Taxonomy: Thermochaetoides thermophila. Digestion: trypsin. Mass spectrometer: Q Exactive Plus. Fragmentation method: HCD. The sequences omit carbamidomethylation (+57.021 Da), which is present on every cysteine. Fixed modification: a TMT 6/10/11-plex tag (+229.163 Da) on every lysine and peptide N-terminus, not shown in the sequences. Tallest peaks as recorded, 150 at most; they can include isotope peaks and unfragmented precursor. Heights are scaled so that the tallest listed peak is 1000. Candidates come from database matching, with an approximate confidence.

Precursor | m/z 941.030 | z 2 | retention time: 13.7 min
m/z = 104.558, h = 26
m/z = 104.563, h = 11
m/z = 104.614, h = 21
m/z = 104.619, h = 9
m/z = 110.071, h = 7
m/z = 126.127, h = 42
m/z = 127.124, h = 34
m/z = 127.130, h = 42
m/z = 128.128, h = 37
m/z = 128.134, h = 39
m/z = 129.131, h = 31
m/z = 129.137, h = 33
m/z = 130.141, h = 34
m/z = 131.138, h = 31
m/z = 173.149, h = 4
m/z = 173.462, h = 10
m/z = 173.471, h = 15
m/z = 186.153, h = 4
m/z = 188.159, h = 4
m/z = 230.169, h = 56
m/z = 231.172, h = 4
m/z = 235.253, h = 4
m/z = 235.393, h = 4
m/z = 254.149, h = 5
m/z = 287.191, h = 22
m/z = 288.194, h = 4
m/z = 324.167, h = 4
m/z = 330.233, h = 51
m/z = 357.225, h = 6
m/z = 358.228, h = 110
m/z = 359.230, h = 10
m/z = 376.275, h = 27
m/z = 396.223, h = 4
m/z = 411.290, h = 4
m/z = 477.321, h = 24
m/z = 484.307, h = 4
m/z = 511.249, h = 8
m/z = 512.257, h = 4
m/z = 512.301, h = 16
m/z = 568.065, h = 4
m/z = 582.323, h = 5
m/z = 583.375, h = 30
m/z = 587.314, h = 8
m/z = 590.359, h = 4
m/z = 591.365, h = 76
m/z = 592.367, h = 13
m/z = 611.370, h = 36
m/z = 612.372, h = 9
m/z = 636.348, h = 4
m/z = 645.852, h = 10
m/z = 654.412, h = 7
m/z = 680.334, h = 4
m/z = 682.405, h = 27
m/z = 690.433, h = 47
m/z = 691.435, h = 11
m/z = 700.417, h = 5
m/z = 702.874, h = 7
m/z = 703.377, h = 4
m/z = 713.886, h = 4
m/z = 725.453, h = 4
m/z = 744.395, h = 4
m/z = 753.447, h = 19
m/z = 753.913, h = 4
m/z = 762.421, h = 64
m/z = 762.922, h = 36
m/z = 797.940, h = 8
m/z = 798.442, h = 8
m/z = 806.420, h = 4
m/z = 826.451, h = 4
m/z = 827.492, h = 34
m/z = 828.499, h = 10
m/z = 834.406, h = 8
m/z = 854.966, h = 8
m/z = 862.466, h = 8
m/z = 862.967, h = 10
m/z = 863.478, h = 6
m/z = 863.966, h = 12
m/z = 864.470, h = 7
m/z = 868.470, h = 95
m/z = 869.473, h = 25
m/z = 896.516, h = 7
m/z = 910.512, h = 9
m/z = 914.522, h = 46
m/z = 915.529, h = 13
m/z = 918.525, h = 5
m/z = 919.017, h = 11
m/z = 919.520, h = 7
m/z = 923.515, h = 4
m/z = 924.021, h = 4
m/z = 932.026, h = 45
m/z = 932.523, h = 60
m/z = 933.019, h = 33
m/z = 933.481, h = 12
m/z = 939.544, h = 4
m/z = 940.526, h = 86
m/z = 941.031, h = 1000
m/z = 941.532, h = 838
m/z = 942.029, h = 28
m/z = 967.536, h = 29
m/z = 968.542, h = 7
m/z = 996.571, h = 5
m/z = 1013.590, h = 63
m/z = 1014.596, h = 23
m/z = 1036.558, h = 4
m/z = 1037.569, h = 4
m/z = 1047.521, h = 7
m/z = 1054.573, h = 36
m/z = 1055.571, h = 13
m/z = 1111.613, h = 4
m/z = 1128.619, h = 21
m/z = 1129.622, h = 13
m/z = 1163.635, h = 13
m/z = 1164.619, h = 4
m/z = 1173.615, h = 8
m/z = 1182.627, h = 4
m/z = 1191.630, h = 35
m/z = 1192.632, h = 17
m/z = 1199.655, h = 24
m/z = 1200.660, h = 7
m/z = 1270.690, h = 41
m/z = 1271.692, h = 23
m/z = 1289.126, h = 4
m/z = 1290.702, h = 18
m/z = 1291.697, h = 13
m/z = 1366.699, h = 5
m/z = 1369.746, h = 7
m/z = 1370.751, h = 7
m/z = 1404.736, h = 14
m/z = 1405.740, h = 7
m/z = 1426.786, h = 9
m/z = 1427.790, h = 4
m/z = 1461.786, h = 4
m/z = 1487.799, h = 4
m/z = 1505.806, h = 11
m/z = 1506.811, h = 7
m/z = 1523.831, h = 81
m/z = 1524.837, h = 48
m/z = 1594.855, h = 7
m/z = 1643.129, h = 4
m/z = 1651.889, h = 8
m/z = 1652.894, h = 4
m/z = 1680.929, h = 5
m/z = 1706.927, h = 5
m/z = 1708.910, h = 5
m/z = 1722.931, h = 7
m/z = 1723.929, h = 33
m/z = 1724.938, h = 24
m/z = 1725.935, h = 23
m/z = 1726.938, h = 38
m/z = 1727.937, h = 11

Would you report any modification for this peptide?
None to report.

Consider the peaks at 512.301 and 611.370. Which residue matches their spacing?
Taking the difference yields 99.069, in agreement with valine (V), residue mass 99.068.

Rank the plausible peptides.
- GAPGVAADVSHVNTK, probability 99%

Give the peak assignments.
immonium H = 110.07, reporter = 126.13, reporter = 127.12, reporter = 127.13, reporter = 128.13, reporter = 128.13, reporter = 129.13, reporter = 129.14, reporter = 130.14, reporter = 131.14, intact tag = 230.17, intact tag isotope = 231.17, int. PGV = 254.15, b1 = 287.19, b1 isotope = 288.19, int. VSH = 324.17, a2 = 330.23, b2 = 358.23, b2 isotope = 359.23, y1 = 376.28, int. PGVAA = 396.22, y2 = 477.32, a4 = 484.31, int. PGVAAD = 511.25, b4 = 512.30, a5 = 583.38, b11-H2O++ = 587.31, y3 = 591.37, y3 isotope = 592.37, b5 = 611.37, b5 isotope = 612.37, b12++ = 645.85, a6 = 654.41, b6 = 682.41, y4 = 690.43, y4 isotope = 691.44, b13++ = 702.87, b13++ isotope = 703.38, a7 = 725.45, b14-H2O++ = 744.40, b7 = 753.45, y13-NH3++ = 753.91, y13++ = 762.42, y13++ isotope = 762.92, y14++ = 797.94, y14++ isotope = 798.44, y5 = 827.49, y5 isotope = 828.50, b8 = 868.47, b8 isotope = 869.47, y6-H2O = 896.52, y6 = 914.52, y6 isotope = 915.53, precursor-H2O++ = 932.03, precursor-NH3++ = 932.52, precursor-NH3++ isotope = 933.02, a9 = 939.54, precursor++ = 941.03, precursor++ isotope = 941.53, precursor++ 2nd isotope = 942.03, b9 = 967.54, b9 isotope = 968.54, y7-NH3 = 996.57, y7 = 1013.59, y7 isotope = 1014.60, b10-H2O = 1036.56, b10-H2O isotope = 1037.57, b10 = 1054.57, b10 isotope = 1055.57, y8 = 1128.62, y8 isotope = 1129.62, a11 = 1163.64, b11-H2O = 1173.62, y9-NH3 = 1182.63, b11 = 1191.63, b11 isotope = 1192.63, y9 = 1199.66, y9 isotope = 1200.66, y10 = 1270.69, y10 isotope = 1271.69, b12 = 1290.70, b12 isotope = 1291.70, b13 = 1404.74, b13 isotope = 1405.74, y12 = 1426.79, y12 isotope = 1427.79, y13 = 1523.83, y13 isotope = 1524.84

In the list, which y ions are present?
y1, y2, y3, y4, y5, y6, y7, y8, y9, y10, y12, y13 and y14.

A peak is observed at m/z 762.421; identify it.
The ion y13++ gives the peak at m/z 762.421; it corresponds to the last 13 residues (PGVAADVSHVNTK), charge 2+.